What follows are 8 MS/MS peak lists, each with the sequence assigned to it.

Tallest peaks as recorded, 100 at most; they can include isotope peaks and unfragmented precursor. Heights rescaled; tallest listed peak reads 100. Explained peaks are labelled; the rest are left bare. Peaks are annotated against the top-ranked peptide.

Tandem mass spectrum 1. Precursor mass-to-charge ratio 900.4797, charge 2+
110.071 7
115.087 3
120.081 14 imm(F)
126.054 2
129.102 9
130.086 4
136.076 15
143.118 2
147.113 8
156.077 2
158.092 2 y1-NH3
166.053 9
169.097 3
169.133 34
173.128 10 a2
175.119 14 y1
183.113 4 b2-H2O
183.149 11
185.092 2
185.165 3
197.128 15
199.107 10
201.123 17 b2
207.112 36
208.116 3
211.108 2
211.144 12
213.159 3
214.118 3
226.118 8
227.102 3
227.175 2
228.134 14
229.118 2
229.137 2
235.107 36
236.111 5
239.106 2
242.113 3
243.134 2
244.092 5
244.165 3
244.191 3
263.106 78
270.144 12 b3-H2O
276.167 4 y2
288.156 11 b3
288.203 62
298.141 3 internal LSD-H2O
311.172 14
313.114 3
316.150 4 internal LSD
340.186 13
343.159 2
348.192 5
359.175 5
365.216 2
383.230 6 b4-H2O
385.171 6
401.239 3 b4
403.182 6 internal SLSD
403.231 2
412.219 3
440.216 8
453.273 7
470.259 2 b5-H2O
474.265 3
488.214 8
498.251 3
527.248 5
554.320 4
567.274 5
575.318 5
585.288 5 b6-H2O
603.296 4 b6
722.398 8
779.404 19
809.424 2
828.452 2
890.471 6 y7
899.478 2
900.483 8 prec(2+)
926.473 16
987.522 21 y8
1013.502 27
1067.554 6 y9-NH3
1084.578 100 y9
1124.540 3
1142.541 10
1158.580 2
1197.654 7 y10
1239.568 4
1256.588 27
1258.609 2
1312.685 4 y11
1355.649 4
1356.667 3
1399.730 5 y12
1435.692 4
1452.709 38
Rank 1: SLSLSDIPPPQIFETR [99%]
Precursor error: -0.9 ppm

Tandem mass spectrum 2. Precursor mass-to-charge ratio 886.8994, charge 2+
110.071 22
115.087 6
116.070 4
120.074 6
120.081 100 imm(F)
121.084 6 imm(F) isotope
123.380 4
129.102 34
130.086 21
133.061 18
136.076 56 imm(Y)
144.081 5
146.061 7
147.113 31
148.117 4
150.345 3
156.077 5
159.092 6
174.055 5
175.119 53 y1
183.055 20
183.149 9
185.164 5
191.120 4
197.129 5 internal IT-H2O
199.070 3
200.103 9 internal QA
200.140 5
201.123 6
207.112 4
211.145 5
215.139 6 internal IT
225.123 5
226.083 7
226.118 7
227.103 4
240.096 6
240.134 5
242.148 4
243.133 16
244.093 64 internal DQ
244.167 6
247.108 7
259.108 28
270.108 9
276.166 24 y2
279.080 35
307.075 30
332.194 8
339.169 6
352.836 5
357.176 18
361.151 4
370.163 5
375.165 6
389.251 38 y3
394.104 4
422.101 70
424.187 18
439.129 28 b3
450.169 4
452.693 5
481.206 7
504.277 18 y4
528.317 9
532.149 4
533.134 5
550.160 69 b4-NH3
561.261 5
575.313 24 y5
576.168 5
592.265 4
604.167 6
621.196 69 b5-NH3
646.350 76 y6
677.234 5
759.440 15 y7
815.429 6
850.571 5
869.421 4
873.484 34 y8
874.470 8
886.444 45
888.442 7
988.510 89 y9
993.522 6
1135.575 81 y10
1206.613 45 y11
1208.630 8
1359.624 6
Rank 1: C(cam)YDQAFDNIAADITR [99%]
Precursor error: +0.4 ppm

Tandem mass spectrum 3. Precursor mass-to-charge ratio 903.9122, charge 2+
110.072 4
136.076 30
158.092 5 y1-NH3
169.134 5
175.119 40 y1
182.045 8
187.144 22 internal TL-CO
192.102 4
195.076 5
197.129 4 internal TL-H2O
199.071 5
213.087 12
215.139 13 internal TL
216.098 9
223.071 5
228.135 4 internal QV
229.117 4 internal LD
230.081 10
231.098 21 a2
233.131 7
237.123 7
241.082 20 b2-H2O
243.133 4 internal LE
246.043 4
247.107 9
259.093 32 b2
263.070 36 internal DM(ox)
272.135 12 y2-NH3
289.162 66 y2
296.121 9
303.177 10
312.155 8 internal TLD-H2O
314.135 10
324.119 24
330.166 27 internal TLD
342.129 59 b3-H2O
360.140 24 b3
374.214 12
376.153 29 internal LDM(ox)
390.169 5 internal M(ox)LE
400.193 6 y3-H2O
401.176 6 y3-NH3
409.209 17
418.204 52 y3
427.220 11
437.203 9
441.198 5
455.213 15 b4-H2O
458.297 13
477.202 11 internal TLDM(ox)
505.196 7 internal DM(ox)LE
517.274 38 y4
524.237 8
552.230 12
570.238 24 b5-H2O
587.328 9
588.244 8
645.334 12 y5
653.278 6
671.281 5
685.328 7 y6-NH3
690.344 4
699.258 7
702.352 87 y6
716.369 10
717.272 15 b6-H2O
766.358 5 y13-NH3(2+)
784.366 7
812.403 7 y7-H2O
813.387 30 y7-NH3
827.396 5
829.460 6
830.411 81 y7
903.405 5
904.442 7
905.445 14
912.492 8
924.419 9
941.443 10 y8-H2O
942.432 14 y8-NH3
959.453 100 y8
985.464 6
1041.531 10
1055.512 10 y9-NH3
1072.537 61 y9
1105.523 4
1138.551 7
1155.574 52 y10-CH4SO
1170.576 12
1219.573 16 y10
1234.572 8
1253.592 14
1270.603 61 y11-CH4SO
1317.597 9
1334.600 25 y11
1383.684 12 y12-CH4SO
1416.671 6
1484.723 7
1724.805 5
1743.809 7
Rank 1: EETLDM(ox)LEQGQVENR [99%]
Precursor error: -0.2 ppm

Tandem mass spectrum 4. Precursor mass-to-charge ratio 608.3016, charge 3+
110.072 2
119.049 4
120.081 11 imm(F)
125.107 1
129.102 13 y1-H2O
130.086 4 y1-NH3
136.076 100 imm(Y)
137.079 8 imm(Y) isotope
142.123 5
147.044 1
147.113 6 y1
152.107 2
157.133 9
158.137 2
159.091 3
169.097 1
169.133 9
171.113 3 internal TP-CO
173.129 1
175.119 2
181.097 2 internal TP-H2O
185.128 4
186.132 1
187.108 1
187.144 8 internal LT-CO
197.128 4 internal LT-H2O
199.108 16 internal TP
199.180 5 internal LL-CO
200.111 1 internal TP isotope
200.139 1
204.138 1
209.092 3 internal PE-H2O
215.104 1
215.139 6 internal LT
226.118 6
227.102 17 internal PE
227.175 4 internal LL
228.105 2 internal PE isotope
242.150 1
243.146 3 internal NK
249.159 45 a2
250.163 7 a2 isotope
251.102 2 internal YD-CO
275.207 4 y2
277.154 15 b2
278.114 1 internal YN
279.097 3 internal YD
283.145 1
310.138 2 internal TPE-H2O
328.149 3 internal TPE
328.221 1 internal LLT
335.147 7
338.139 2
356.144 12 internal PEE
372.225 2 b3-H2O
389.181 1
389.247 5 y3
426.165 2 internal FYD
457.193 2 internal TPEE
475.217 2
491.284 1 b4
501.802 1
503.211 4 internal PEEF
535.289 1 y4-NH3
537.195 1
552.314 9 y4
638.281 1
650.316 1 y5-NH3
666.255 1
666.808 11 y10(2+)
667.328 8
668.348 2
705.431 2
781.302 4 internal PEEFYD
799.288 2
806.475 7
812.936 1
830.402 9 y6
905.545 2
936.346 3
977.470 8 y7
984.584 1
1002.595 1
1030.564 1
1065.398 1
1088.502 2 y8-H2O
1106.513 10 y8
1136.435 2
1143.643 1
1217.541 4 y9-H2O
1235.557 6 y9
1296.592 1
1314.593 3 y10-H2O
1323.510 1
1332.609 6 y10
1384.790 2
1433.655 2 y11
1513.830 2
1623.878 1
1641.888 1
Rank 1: YLLTPEEFYDYNKK [99%]
Precursor error: +0.2 ppm

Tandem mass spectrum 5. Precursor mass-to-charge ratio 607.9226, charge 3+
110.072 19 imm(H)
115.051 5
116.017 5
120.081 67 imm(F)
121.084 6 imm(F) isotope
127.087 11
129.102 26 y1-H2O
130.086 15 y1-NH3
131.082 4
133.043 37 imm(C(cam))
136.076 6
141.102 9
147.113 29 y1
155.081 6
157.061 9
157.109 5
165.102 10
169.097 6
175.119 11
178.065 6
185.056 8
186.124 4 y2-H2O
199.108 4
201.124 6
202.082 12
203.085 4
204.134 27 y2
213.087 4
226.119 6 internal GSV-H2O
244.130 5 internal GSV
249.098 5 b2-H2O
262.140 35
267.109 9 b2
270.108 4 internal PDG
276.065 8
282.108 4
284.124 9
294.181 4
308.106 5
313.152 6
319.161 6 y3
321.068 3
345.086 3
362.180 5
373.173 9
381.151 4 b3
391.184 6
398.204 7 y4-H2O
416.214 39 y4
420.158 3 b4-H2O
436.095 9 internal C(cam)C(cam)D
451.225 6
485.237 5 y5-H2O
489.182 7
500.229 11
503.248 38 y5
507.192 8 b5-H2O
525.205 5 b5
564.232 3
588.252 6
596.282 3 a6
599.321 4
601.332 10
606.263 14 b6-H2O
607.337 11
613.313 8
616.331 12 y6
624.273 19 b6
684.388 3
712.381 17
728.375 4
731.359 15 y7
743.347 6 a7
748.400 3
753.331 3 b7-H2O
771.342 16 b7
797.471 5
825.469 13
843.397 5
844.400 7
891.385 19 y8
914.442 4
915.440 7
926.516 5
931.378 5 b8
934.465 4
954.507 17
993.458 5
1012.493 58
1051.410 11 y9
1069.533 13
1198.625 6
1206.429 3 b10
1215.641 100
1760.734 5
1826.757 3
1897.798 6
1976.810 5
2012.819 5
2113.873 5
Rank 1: EHNGSVFC(cam)C(cam)DISPDGK [99%]
Precursor error: +0.1 ppm
Organism: Spodoptera frugiperda

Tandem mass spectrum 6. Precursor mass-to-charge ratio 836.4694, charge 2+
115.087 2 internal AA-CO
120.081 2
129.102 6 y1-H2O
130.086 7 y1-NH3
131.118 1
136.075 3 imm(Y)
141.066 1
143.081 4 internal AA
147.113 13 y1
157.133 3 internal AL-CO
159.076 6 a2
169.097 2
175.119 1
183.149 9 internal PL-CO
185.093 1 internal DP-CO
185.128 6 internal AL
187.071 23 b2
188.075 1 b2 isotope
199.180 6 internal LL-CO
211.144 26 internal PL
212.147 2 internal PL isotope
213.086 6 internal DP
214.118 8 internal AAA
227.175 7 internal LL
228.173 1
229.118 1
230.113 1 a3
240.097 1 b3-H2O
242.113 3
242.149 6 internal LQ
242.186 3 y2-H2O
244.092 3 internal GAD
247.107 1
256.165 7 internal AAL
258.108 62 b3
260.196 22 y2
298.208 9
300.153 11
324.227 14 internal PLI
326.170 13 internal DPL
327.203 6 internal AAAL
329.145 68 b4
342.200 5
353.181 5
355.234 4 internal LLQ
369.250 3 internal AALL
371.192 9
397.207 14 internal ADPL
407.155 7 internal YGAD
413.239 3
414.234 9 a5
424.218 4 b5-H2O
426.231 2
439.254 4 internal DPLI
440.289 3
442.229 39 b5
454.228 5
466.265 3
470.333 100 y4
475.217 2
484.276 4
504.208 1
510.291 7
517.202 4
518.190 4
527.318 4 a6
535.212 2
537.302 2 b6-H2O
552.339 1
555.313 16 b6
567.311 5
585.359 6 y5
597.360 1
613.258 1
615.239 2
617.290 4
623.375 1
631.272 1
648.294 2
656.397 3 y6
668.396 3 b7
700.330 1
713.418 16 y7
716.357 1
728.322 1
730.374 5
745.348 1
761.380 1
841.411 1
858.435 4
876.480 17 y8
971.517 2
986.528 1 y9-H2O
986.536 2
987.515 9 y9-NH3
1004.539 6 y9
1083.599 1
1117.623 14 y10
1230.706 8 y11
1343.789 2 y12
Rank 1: DAAALLLQYGADPLIK [99%]
Precursor error: -0.0 ppm

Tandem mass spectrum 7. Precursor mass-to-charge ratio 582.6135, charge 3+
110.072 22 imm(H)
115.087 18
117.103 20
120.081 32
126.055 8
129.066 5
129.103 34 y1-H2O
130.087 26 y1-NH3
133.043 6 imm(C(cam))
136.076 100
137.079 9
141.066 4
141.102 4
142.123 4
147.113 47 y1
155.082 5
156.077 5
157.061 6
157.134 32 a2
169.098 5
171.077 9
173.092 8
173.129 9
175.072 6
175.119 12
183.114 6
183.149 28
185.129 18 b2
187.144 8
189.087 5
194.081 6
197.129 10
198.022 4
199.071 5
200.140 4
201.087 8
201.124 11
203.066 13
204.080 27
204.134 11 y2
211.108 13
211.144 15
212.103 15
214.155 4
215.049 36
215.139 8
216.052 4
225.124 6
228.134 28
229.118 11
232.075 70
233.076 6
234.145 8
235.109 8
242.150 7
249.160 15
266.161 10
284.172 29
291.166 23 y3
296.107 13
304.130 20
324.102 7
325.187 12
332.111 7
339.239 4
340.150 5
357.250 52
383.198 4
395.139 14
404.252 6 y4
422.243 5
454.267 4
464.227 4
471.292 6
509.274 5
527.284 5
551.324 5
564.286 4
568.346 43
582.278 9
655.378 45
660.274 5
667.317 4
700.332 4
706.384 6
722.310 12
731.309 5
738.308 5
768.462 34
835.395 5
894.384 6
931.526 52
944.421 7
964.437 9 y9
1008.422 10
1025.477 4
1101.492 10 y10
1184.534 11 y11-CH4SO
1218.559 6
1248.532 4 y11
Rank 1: LAEAIM(ox)HAC(cam)DDVISGK [99%]
Precursor error: +3.6 ppm

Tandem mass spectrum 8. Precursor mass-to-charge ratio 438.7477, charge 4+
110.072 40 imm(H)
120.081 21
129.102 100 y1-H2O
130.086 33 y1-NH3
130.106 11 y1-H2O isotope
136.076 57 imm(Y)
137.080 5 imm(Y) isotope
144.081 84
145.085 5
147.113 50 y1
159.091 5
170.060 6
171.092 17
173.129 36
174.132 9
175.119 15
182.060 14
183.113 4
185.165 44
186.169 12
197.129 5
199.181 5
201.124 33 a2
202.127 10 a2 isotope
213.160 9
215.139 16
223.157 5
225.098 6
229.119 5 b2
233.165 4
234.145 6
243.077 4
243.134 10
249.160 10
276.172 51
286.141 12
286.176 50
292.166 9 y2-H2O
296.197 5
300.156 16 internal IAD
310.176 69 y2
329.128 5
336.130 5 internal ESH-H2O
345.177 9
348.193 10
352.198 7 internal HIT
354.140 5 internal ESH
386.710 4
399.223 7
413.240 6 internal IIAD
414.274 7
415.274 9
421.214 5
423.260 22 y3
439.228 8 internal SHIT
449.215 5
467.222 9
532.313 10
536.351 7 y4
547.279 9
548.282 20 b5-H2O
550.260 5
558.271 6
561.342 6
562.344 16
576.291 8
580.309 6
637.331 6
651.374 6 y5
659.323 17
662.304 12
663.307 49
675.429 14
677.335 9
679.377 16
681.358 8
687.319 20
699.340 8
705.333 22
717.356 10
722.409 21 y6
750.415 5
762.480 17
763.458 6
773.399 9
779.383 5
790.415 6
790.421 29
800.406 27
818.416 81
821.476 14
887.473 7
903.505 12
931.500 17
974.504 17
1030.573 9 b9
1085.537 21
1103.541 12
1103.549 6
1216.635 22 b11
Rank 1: VESHITHIIADIIYK [99%]
Precursor error: -0.0 ppm
Organism: Spodoptera frugiperda

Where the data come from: The study covers Spodoptera frugiperda and Trichoplusia ni. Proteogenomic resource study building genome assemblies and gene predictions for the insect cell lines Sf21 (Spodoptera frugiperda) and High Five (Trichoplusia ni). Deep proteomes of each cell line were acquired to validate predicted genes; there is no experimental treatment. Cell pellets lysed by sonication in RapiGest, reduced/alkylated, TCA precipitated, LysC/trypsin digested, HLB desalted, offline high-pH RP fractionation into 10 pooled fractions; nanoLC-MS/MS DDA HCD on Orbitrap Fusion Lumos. Peptides were produced with trypsin as the protease. Fragment peaks have been charge-reduced to 1+ wherever their charge could be determined.